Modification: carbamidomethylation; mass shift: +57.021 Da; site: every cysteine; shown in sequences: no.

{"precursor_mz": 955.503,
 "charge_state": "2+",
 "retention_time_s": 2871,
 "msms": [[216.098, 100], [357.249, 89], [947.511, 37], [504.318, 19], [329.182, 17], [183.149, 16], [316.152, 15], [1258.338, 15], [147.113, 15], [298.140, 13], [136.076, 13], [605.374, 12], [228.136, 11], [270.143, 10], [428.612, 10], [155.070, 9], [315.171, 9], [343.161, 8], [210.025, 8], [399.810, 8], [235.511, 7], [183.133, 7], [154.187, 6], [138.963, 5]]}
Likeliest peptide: TNLSDVYAVGDVATFPLK (good, 90%)
Elemental formula: C87H136N20O28; Monoisotopic mass: 1908.9833 Da; Explained intensity: 74%; Backbone bonds with an ion: 6 of 17; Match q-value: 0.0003; Measured neutral mass: 1908.991 Da
Marked peaks: 136.076 (imm(Y)) | 147.113 (y1) | 216.098 (b2) | 228.136 (internal-NL) | 298.140 (internal-LSD-H2O) | 316.152 (internal-LSD) | 329.182 (b3) | 343.161 (internal-AVGD) | 357.249 (y3) | 504.318 (y4) | 947.511 (y9)

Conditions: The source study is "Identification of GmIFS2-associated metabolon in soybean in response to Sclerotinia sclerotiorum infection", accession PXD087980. Material from Glycine max was analysed. Experimental condition: strain: Williams 82; material: stem; genotype: GmIFS2-YFP transgenic; treatment: Sclerotinia sclerotiorum infection; extract: anti-GFP co-immunoprecipitation. The proteins were cleaved with trypsin. Tandem mass spectra were obtained on Q Exactive.